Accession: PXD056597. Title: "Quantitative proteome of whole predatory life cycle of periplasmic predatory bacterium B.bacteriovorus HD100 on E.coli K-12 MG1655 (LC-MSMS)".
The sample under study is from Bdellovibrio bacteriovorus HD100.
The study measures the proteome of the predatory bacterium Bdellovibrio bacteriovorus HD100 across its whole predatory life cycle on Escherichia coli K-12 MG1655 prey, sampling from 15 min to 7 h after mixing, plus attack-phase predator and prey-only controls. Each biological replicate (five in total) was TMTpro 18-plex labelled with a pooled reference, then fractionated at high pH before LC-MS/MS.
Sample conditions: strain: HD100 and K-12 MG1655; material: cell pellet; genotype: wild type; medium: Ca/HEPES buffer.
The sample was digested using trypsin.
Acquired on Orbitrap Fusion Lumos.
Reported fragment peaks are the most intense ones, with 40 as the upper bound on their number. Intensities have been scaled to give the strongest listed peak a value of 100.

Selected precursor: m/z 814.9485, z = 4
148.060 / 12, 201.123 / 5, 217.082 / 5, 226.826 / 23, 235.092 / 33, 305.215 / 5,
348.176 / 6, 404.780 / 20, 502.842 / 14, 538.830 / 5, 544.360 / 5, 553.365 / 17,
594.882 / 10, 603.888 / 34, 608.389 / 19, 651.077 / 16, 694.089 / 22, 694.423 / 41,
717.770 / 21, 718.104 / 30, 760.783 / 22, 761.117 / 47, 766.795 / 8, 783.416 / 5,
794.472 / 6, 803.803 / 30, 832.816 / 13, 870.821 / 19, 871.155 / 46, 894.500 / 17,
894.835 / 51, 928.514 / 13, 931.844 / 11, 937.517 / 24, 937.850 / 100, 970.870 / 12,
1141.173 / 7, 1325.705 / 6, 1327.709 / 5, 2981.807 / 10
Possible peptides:
1. [+304.2071]-K[+304.2071]APVTTPSK[+304.2071]QEAEQSDAEVISE 99%
Chemical formula: C122[13C]21H237N29[15N]6O49
Theoretical neutral mass: 3255.7656 Da
Mass error: -0.2 ppm
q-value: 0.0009
Source protein: Lipoprotein (Bd3199, Q6MIF9)
Location: 113-134
Measured neutral mass: 3255.765 Da
Fragment matches: 894.84 [b17^3+i] | 761.12 [b13^3+i] | 871.16 [b16^3+i] | 694.42 [b11^3+i] | 603.89 [b6^2] | 235.09 [y2] | 718.10 [b12^3+i] | 937.52 [b18^3] | 694.09 [b11^3] | 760.78 [b13^3] | 717.77 [b12^3] | 404.78 [b2^2] | 608.39 [b9^3] | 870.82 [b16^3] | 894.50 [b17^3] | 553.37 [b5^2] | 651.08 [b10^3] | 502.84 [b4^2] | 148.06 [y1] | 594.88 [b6-18^2] | 348.18 [y3] | 544.36 [b5-18^2] | 305.22 [tag ion] | 217.08 [y2-18]